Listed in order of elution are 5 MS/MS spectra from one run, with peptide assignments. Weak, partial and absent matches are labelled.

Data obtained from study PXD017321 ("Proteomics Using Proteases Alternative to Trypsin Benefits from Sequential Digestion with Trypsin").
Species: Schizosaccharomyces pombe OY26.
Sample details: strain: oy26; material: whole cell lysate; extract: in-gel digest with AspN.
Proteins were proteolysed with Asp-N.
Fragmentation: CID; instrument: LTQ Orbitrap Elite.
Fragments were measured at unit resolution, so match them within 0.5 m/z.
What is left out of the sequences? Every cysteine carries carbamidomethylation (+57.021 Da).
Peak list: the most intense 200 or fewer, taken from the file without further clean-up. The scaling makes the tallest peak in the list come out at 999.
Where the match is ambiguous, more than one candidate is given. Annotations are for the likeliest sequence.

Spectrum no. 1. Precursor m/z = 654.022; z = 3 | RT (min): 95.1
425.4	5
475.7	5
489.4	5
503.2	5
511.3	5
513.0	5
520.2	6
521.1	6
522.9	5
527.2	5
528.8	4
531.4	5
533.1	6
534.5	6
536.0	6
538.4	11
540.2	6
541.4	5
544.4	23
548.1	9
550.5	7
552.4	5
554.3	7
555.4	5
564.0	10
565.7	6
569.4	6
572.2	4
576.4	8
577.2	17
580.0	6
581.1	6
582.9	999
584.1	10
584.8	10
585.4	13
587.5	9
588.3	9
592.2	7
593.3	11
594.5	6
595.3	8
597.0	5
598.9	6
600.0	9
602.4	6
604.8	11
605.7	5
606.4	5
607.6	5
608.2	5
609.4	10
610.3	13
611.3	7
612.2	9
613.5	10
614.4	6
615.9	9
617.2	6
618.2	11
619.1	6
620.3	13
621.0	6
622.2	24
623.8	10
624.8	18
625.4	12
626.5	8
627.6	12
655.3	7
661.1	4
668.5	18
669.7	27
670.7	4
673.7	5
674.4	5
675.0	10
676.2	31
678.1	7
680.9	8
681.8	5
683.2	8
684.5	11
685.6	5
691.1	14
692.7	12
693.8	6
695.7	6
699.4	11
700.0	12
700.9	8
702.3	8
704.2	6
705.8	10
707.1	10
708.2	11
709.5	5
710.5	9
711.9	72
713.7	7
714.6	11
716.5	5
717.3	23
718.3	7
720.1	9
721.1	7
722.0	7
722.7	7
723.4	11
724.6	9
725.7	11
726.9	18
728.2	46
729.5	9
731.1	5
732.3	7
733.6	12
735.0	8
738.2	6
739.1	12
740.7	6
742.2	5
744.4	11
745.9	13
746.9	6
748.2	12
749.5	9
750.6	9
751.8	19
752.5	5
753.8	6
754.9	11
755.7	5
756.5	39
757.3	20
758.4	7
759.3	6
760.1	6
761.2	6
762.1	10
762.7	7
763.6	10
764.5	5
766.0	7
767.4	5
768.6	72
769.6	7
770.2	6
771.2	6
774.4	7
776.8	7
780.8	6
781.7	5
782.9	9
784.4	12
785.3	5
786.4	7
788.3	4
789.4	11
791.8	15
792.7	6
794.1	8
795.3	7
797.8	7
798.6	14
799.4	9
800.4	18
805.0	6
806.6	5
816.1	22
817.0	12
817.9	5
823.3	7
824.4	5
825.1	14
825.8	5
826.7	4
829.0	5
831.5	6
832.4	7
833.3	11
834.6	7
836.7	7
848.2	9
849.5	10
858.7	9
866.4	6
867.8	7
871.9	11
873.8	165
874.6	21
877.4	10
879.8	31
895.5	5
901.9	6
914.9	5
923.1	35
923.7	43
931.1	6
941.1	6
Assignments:
582.9	y15^3
873.8	y15^2
711.9	y12^2
816.1	y14-18^2
Call: DVPILLTNFRAKSPYEP
Confidence in the match: 95%
Mods: none; Chemical formula: C91H142N22O26; Calculated monoisotopic mass: 1959.0466 Da; Source protein: Uncharacterized peptidase C18A7.01 (SPBC18A7.01, Q9UUD8)

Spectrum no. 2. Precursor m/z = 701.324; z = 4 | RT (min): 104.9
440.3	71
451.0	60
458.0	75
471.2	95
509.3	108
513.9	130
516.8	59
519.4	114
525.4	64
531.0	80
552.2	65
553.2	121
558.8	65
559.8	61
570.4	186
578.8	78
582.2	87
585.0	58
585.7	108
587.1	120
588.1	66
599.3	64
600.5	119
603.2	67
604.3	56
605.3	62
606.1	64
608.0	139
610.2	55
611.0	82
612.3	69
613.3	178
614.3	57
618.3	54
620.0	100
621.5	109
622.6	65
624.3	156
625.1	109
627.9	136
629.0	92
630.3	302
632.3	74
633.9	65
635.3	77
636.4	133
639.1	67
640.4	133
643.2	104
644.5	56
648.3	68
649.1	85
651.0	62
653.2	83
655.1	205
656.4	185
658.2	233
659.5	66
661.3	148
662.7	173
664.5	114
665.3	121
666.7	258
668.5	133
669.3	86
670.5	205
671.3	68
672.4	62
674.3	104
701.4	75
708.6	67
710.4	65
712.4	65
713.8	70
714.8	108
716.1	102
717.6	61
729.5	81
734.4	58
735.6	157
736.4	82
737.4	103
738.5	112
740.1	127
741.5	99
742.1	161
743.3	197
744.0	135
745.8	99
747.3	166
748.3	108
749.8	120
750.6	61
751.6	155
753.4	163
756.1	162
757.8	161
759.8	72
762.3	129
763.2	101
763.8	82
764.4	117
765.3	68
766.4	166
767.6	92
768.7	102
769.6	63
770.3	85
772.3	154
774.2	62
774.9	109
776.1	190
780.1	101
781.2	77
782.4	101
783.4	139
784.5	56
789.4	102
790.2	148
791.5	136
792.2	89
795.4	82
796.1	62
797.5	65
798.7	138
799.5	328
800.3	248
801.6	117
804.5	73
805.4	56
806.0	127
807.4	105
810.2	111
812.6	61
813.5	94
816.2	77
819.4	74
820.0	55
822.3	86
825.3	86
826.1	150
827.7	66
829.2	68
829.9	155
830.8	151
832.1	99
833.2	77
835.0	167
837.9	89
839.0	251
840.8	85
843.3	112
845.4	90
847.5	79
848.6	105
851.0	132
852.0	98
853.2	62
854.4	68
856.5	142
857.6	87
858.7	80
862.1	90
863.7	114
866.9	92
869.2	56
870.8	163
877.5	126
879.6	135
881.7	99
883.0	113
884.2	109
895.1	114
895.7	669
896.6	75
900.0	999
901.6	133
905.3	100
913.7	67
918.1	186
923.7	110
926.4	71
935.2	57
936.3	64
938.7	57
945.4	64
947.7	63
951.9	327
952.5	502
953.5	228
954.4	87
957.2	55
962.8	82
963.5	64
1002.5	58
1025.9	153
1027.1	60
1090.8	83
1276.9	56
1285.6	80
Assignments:
900.0	b22^3
895.7	b14^2
799.5	b19^3
951.9	b15^2
753.4	y7
624.3	y6
509.3	y5
Call: DYRWPPFTSHLEMELFEDTSSKS
Confidence in the match: 90%
Mods: none; Chemical formula: C126H180N30O41S; Calculated monoisotopic mass: 2801.2643 Da; Source protein: Probable acid phosphatase SPBC4.06 (SPBC4.06, Q9USS6)

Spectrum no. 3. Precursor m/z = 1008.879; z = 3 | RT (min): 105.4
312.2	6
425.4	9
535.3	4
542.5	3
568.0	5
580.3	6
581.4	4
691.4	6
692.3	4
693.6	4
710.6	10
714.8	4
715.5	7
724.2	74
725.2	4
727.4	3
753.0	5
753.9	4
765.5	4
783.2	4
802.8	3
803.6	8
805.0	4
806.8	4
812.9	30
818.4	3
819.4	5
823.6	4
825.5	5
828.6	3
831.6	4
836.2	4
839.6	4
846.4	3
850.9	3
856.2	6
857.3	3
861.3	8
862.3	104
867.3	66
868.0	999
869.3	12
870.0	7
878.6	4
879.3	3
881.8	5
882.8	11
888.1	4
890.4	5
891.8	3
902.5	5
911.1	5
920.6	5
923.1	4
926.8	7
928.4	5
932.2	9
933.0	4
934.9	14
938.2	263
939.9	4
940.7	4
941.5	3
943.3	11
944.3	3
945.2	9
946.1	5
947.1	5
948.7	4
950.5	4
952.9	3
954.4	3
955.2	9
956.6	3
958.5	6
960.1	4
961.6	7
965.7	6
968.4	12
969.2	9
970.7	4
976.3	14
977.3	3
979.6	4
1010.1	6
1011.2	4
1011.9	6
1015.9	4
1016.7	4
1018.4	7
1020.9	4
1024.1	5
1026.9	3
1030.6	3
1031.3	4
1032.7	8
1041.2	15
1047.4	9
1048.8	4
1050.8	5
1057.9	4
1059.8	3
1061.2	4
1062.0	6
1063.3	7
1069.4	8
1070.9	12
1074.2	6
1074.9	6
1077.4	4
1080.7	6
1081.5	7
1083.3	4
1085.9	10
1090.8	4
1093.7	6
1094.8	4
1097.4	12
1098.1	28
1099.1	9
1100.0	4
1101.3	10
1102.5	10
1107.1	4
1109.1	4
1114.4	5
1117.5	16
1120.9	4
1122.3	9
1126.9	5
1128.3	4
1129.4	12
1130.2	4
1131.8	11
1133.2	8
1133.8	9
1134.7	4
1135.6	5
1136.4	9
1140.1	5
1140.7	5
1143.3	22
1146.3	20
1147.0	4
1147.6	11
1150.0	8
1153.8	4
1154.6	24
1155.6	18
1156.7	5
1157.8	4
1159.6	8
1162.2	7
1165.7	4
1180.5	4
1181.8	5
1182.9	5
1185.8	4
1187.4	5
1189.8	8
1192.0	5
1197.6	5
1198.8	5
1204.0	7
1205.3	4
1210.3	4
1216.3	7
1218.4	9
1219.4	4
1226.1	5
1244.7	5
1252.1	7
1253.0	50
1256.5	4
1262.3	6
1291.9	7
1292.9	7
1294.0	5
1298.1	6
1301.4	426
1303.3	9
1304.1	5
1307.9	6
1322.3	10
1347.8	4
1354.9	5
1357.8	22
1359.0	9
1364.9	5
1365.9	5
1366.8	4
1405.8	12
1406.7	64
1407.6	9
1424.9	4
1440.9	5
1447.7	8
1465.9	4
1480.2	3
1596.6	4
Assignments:
867.3	y15^2
Call: DVPLPPIVLGQYGNDPSKKTVLIYNHF
Confidence in the match: 60%

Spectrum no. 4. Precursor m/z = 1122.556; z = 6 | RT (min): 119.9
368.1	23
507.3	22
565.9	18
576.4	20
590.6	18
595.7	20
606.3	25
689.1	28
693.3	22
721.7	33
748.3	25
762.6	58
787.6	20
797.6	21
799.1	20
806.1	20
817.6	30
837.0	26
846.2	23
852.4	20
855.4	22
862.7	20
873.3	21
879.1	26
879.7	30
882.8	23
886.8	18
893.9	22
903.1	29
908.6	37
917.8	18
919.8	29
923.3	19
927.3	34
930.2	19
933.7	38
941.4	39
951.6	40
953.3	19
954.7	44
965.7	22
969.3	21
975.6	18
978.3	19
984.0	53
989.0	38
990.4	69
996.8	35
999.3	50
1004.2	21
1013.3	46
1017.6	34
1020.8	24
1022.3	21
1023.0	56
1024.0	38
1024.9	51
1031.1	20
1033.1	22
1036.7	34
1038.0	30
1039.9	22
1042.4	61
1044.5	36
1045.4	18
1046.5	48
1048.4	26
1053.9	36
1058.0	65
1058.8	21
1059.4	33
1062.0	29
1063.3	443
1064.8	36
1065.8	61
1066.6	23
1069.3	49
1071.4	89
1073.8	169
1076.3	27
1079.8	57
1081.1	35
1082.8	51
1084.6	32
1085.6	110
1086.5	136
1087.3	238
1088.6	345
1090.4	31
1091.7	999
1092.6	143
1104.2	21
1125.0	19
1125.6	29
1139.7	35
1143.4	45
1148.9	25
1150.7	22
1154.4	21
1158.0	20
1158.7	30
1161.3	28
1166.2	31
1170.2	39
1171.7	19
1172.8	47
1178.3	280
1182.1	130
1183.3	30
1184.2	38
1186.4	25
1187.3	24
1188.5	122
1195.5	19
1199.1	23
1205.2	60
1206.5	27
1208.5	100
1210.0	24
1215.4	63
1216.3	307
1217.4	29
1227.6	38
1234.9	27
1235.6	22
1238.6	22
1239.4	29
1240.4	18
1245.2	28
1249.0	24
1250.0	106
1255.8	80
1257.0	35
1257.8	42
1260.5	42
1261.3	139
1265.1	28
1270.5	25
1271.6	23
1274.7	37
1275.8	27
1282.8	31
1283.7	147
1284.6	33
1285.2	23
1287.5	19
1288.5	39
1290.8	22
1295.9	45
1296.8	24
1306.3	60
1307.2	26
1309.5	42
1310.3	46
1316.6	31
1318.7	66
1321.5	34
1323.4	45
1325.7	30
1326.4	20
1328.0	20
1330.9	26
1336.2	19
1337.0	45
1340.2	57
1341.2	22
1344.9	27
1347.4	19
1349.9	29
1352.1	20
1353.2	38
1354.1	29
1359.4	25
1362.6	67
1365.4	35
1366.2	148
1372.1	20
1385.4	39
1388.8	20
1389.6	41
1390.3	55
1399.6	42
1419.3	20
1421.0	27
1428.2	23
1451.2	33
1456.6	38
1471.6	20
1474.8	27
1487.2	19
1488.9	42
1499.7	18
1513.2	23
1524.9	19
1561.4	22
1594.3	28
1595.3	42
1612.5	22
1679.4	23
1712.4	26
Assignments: no assignments
Call: not identified

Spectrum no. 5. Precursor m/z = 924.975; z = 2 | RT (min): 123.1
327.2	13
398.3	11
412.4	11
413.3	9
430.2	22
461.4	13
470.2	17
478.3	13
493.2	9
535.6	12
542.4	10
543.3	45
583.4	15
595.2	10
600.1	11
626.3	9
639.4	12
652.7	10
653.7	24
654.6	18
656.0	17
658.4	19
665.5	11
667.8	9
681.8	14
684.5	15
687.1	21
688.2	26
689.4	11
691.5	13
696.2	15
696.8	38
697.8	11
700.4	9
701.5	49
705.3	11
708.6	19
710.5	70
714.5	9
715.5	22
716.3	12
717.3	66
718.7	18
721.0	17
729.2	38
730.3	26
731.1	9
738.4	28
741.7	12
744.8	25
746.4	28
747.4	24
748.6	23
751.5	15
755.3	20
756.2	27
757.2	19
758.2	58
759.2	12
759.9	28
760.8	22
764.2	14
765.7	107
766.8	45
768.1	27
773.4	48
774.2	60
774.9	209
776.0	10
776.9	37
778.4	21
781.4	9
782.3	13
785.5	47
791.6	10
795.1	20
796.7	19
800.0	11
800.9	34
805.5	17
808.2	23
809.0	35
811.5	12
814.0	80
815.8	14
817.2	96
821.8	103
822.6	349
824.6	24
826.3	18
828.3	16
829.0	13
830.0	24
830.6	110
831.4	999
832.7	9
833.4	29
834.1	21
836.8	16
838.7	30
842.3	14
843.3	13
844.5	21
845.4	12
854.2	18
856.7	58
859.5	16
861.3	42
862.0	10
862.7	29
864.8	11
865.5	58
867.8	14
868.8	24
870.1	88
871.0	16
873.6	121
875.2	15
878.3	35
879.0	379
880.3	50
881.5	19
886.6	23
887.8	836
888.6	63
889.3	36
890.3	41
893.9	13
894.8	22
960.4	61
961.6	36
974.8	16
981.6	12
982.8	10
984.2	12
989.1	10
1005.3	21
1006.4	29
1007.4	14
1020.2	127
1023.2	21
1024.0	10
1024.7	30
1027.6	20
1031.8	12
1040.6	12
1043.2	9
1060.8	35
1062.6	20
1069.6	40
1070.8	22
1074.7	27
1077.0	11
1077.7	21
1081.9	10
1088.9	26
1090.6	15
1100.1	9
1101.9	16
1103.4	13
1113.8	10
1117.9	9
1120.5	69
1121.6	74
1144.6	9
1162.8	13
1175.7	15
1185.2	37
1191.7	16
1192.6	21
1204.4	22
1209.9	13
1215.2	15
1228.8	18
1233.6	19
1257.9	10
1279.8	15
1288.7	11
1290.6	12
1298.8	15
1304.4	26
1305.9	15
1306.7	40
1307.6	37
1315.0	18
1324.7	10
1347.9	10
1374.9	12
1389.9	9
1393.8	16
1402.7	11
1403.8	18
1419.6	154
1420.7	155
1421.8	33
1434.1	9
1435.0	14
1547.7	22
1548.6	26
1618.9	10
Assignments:
831.4	b14^2
887.8	b15^2
774.9	b13^2
1420.7	b12 13C
1419.6	b12
821.8	b14-18^2
1120.5	b10
960.4	b9
543.3	y5
861.3	b8
1306.7	b11
1307.6	b11 13C
961.6	b9 13C
889.3	y7
1548.6	b13 13C
688.2	b7-17
1547.7	b13
430.2	y4
844.5	b8-17
845.4	b8-17 13C
689.4	b7-17 13C
Call: DFGGTNLRVCWIQLLG
Confidence in the match: 98%
Mods: only the fixed ones; Chemical formula: C83H129N23O23S; Calculated monoisotopic mass: 1847.9352 Da; Source protein: Hexokinase-2 (hxk2, P50521)